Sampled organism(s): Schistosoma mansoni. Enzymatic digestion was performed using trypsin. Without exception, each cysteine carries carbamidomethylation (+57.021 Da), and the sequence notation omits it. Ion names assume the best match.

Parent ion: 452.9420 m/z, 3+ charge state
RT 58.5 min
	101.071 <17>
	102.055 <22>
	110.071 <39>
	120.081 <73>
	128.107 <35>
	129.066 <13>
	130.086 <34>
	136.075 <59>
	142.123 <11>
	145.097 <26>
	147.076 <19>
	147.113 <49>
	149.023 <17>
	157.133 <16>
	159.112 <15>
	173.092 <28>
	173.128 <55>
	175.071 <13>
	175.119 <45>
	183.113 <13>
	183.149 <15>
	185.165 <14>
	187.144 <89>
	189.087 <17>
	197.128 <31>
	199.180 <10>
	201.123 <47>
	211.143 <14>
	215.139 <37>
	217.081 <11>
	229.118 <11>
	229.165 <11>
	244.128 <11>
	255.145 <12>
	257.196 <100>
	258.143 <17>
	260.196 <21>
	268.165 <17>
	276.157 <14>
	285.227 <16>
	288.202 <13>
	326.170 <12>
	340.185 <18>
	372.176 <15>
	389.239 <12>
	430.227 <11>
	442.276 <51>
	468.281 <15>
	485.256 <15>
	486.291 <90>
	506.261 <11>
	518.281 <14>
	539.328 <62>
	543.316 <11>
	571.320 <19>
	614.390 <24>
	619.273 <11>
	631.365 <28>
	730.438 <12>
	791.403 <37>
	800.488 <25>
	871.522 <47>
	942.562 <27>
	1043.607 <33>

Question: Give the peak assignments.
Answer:
mz,ion
102.055,imm E
130.086,y(1)-17
147.113,y(1)
173.128,a(2)
183.113,b(2)-18
201.123,b(2)
244.128,internal TAA
258.143,y(2)-18
276.157,y(2)
340.185,internal PLE
389.239,y(3)
468.281,b(5)-18
486.291,b(5)
614.390,y(5)
800.488,y(7)
871.522,b(9)
942.562,y(9)
1043.607,y(10)

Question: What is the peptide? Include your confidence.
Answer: VTLTAASVKPLEK
Estimated probability: 99%

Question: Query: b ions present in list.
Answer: b2, b5 and b9.